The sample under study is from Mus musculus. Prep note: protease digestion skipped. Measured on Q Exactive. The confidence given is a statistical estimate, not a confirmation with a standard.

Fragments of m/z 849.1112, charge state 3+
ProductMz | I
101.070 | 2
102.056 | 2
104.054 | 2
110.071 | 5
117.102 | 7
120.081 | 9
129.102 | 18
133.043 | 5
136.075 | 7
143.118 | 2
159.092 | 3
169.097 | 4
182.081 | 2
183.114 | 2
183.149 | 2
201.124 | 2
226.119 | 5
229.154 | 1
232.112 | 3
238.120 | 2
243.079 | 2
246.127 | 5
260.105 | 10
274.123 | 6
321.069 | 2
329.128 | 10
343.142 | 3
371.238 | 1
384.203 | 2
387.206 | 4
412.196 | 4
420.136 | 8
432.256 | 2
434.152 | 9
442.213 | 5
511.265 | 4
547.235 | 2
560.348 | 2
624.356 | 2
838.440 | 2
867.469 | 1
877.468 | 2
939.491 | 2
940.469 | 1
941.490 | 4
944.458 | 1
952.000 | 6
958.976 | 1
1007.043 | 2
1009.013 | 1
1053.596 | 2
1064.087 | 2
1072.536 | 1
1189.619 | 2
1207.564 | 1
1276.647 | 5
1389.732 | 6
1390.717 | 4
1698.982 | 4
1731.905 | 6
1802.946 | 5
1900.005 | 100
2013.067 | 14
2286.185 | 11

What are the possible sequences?
VC(cam)C(cam)LLPAGWVLSHLESYKKRE
Confidence: near certain, 99%

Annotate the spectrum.
432.256 -> y3 +KRE | 560.348 -> y4 +K | 939.491 -> y7 +ESY | 1189.619 -> y9 +HL | 1276.647 -> y10 +S | 1389.732 -> y11 +L | 1731.905 -> y14 +GWV | 1802.946 -> y15 +A | 1900.005 -> y16 +P | 2013.067 -> y17 +L | 1007.043 -> y17(2+) | 2286.185 -> y19 +C(cam)L | 260.105 -> b2 +VC(cam) | 420.136 -> b3 +C(cam) | 941.490 -> y16-H2O(2+) | 232.112 -> a2 | 169.097 -> internal PA | 201.124 -> internal LS | 226.119 -> internal PAG | 321.069 -> internal C(cam)C(cam) | 387.206 -> internal C(cam)LL | 412.196 -> internal PAGW | 434.152 -> internal C(cam)C(cam)L | 511.265 -> internal PAGWV | 547.235 -> internal C(cam)C(cam)LL | 102.056 -> immonium E | 110.071 -> immonium H | 133.043 -> immonium C(cam) | 136.075 -> immonium Y | 159.092 -> immonium W

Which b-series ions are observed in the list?
b2 and b3.

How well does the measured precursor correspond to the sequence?
Error +5.4 ppm vs. calculated m/z 849.1067.

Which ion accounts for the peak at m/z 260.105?
The ion at m/z 260.105 is b2, corresponding to the first 2 residues (VC), charge 1+.

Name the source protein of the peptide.
Cytochrome c oxidase subunit 8A, mitochondrial (Cox8a, Q64445), residues 49 to 69.